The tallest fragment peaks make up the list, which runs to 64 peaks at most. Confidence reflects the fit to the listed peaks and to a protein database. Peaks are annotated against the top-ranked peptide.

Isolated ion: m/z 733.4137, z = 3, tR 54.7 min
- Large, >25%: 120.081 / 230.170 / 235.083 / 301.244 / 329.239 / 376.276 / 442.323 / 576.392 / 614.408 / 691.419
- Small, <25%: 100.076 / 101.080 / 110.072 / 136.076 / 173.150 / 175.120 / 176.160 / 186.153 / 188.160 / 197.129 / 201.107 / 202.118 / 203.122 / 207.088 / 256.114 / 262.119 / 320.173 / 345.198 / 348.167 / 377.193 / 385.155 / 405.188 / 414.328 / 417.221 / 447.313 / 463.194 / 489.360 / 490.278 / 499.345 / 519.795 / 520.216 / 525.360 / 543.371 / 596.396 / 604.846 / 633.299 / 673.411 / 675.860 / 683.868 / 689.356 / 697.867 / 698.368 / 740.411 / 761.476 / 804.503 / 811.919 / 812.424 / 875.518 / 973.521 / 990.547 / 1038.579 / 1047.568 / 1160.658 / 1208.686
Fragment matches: 110.072 is imm(H), 120.081 is imm(F), 207.088 is internal N(-17.03)H-CO, 230.170 is cleaved tag, 235.083 is internal N(-17.03)H, 262.119 is internal FN, 301.244 is a1, 329.239 is b1, 348.167 is internal LN(-17.03)H, 376.276 is y1, 405.188 is internal GLN(-17.03)H, 414.328 is a2, 442.323 is b2, 463.194 is internal N(-17.03)HLD, 489.360 is y2, 519.795 is y7++, 525.360 is b3-H2O, 543.371 is b3, 576.392 is y3, 596.396 is b4-H2O, 604.846 is y9++, 614.408 is b4, 673.411 is y4-H2O, 689.356 is b11-NH3++, 691.419 is y4, 697.867 is b11++, 698.368 is b11++ isotope, 761.476 is b5, 804.503 is y5, 811.919 is b13++, 812.424 is b13++ isotope, 875.518 is b6, 973.521 is b7-NH3, 990.547 is b7, 1038.579 is y7, 1047.568 is b8, 1160.658 is b9, 1208.686 is y9
Rank 1: (+229.16)-VITAFNDGLN(-17.03)HLDSLK(+229.16)
P(correct): 0.75

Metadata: The biological material was derived from Mus musculus. The sample: strain: C57BL/6 background; material: tibialis anterior muscle; health: mixed: healthy and Duchenne muscular dystrophy models; time: 16 weeks of age; multiplexed genotypes: wild type, mdx, mdx52 (3 mice each); fraction: IEF fraction 32. Cleavage enzyme: trypsin. MS instrument: Q Exactive | fragmentation: HCD.